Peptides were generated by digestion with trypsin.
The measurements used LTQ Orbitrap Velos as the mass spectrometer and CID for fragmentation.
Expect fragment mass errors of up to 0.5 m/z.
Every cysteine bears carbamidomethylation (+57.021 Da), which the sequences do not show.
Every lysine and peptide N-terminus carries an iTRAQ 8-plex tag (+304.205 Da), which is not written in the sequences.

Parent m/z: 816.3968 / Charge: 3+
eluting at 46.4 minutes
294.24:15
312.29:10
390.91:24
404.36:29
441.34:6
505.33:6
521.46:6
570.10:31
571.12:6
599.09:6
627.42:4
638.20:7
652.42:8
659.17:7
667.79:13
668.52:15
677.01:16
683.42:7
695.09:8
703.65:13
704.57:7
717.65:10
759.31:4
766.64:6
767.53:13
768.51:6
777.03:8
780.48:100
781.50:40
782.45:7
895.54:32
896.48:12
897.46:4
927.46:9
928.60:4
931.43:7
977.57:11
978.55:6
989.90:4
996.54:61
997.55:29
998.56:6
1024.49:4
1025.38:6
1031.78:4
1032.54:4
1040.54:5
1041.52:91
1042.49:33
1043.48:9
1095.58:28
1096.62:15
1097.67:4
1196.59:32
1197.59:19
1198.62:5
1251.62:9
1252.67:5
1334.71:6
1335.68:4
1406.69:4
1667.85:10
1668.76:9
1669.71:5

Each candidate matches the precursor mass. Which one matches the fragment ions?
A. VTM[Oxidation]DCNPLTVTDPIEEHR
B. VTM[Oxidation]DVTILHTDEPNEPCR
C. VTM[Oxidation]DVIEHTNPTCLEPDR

A
Ion types: b and y; matched: 21 for A, 5 for B and 4 for C.

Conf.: 0.99
Fragment assignments: y2 = 312.29, y3 = 441.34, y5 = 683.42, y6 = 780.48, y6^2 = 390.91, y7 = 895.54, y8 = 996.54, y9 = 1095.58, y10 = 1196.59, y10^2 = 599.09, y12 = 1406.69, y12^2 = 703.65, b1 = 404.36, b2 = 505.33, b3 = 652.42, b4 = 767.53, b5 = 927.46, b6 = 1041.52, b8 = 1251.62, b9^2 = 677.01, b11^2 = 777.03, b12 = 1667.85, y2-H2O = 294.24, y12-H2O^2 = 695.09, b6-NH3 = 1024.49, b9-H2O = 1334.71, b9-H2O^2 = 667.79, b10-H2O^2 = 717.65, b7^2 or y4 = 570.10, b4 M+1 = 768.51, y6 M+1 = 781.50, y7 M+1 = 896.48, b5 M+1 = 928.60, y8 M+1 = 997.55, b6 M+1 = 1042.49, y9 M+1 = 1096.62, y10 M+1 = 1197.59, b8 M+1 = 1252.67, b12 M+1 = 1668.76